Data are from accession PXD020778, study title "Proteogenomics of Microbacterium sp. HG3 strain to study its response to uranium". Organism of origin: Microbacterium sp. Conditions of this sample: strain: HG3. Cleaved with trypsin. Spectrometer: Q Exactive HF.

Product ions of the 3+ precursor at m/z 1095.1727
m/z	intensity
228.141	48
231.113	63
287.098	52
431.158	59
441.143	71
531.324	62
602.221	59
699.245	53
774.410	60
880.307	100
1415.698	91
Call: (pyro)-QFDGNGNYTFGLQEQSVFHEIDQDKIDR (tentative)
Observed mass: 3282.496 Da
Peak assignments:
* 231.113 = a2
* 287.098 = internal DGN
* 431.158 = b4
* 531.324 = y4
* 602.221 = b6
* 699.245 = b7-NH3
* 774.410 = y6
* 1415.698 = y11